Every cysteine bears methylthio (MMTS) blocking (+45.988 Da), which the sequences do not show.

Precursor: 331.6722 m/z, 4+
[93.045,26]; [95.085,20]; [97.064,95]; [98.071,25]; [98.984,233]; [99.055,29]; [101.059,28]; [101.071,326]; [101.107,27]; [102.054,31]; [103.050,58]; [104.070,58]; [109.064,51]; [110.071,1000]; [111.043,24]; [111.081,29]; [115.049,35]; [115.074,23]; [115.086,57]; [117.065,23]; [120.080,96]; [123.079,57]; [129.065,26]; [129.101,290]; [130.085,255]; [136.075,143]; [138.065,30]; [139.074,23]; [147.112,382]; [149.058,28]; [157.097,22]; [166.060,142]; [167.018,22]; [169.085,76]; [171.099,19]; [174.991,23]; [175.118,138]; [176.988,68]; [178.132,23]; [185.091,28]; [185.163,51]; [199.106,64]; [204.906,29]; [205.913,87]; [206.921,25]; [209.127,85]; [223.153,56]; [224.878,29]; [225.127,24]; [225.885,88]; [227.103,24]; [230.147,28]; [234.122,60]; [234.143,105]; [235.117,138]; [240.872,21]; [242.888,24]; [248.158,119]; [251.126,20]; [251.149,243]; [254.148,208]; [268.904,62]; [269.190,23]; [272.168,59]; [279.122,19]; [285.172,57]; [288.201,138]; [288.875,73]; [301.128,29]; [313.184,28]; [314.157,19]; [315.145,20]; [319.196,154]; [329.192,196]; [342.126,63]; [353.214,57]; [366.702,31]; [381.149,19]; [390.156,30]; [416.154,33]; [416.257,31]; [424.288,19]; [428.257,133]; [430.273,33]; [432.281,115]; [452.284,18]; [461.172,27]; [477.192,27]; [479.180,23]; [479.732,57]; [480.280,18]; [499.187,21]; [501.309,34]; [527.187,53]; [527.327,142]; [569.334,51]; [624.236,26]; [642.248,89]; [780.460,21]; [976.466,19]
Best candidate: IHPEDYHLATK (prob. 0.99)
Molecular formula: C60H90N16O18
Mass error: -1.7 ppm
Cleavages seen: 8 of 10
Protein match: Transcription elongation factor SPT6 (SPT6, P23615)
Position in protein: 1021-1031
Species: Saccharomyces cerevisiae
Measured neutral mass: 1322.660 Da
Marked peaks: 147.112 [y1]; 248.158 [y2]; 319.196 [y3]; 432.281 [y4]; 569.334 [y5]; 285.172 [y5^2]; 366.702 [y6^2]; 976.466 [y8]; 251.149 [b2]; 129.101 [y1-18]; 130.085 [y1-17]; 230.147 [y2-18]; 479.732 [y8-18^2]; 223.153 [a2]; 342.126 [int(PED)]; 416.154 [int(DYH)]; 642.248 [int(PEDYH)]; 101.107 [imm K]; 102.054 [imm E]; 110.071 [imm H]; 136.075 [imm Y]

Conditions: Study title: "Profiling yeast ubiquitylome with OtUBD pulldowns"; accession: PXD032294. The sample derives from Saccharomyces cerevisiae. Sample details: material: whole cell lysate, affinity pulldown eluate; medium: YPD; time: mid-exponential phase. enzyme=trypsin. Instrument used: Q Exactive.